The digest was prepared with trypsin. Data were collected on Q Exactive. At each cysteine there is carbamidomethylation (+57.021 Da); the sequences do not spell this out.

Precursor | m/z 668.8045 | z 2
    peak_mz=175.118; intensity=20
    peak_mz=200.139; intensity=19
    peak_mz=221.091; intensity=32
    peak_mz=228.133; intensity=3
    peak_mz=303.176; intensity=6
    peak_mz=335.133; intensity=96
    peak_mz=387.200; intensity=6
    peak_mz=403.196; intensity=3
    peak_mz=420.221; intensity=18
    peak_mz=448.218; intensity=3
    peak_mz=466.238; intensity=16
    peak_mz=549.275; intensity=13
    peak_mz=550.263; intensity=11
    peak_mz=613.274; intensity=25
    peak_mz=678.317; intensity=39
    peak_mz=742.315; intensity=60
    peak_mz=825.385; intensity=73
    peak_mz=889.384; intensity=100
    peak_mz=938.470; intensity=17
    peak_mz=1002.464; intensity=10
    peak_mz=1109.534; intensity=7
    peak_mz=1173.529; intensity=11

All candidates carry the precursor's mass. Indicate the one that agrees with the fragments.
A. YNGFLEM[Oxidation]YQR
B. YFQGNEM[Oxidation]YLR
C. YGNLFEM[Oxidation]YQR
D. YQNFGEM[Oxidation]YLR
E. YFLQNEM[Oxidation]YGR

C - YGNLFEM[Oxidation]YQR.

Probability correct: 0.99
Peak assignments: 175.118 = y1, 303.176 = y2, 466.238 = y3, 613.274 = y4, 742.315 = y5, 889.384 = y6, 1002.464 = y7, 1173.529 = y9, 221.091 = b2, 335.133 = b3, 448.218 = b4, 549.275 = y4-CH4SO, 678.317 = y5-CH4SO, 825.385 = y6-CH4SO, 938.470 = y7-CH4SO, 1109.534 = y9-CH4SO, 420.221 = a4, 200.139 = int(NL-CO), 228.133 = int(NL)